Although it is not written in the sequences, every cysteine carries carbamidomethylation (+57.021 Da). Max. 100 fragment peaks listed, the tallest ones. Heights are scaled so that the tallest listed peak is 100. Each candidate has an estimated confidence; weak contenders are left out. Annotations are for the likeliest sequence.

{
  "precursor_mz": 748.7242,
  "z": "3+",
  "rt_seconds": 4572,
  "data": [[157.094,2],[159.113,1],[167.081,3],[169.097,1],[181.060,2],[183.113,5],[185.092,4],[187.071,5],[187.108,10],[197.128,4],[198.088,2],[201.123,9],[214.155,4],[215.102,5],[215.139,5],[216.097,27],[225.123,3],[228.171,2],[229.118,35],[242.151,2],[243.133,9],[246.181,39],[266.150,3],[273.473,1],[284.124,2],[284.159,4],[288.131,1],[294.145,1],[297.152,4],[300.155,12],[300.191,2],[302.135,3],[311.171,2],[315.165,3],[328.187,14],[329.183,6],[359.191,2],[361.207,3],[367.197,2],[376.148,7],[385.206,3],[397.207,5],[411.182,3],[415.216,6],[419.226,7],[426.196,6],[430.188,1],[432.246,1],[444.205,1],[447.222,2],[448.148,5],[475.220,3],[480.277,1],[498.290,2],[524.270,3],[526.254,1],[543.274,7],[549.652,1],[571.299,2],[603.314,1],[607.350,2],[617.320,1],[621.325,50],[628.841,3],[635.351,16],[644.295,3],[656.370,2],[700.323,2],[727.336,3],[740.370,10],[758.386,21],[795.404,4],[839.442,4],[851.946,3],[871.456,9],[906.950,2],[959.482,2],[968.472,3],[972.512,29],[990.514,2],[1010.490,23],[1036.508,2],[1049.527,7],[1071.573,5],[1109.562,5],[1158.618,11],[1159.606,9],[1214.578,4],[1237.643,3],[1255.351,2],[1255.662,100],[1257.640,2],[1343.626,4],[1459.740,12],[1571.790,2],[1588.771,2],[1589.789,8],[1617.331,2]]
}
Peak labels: 246.181 = y2 +VK, 361.207 = y3 +D, 524.270 = y4 +Y, 621.325 = y5 +P, 311.171 = y5(2+), 758.386 = y6 +H, 871.456 = y7 +L, 972.512 = y8 +T, 1071.573 = y9 +V, 1158.618 = y10 +S, 1255.662 = y11 +P, 1459.740 = y13 +GF, 1588.771 = y14 +E, 229.118 = b2 +LD, 328.187 = b3 +V, 415.216 = b4 +S, 543.274 = b5 +Q, 656.370 = b6 +I, 1049.527 = b19(2+), 228.171 = y2-H2O, 603.314 = y5-H2O, 740.370 = y6-H2O, 571.299 = y10-NH3(2+), 1237.643 = y11-H2O, 1571.790 = y14-NH3, 906.950 = y16-NH3(2+), 397.207 = b4-H2O, 526.254 = b5-NH3, 851.946 = b16-H2O(2+), 201.123 = a2, 300.191 = a3, 159.113 = VS-CO internal, 167.081 = PS-H2O internal, 169.097 = VS-H2O internal, 185.092 = PS internal, 187.071 = EG internal, 187.108 = VS internal, 197.128 = TL-H2O internal, 198.088 = SQ-H2O internal, 214.155 = QI-CO internal, 215.102 = DV internal, 215.139 = TL internal, 216.097 = SQ internal, 225.123 = IE-H2O internal, 242.151 = QI internal, 243.133 = IE internal, 266.150 = PSV-H2O internal, 284.124 = DVS-H2O internal, 284.159 = PSV internal, 297.152 = VSQ-H2O internal, 300.155 = IEG internal, 302.135 = DVS internal, 315.165 = VSQ internal, 329.183 = SQI internal, 376.148 = PYD internal, 385.206 = PSVT internal, 447.222 = IEGF internal, 475.220 = PYDV internal, 498.290 = PSVTL internal, 635.351 = PSVTLH internal
Peptide: LDVSQIEGFPSVTLHPYDVK, 99%
Modifications: none | Error: +1.5 ppm | Matched intensity: 80% | Bonds covered: 17 of 19 | Protein: D-isomer specific 2-hydroxyacid dehydrogenase NAD-binding domain-containing protein (SMACR_09303, A0A8S8ZUD4) | Protein positions: 38-57 | Observed mass: 2243.151 Da | Order not shown by the fragments: L1-D2, G8-F9

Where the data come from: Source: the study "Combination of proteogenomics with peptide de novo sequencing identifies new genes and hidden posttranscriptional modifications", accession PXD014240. Organism: Sordaria macrospora. Experimental condition: strain: R19027 (wild type); genotype: wild type; genome: PRJNA391581; material: mycelium; time: 7 days; medium: BMM liquid medium; method: trypsin digestion, pH 8. enzyme=trypsin.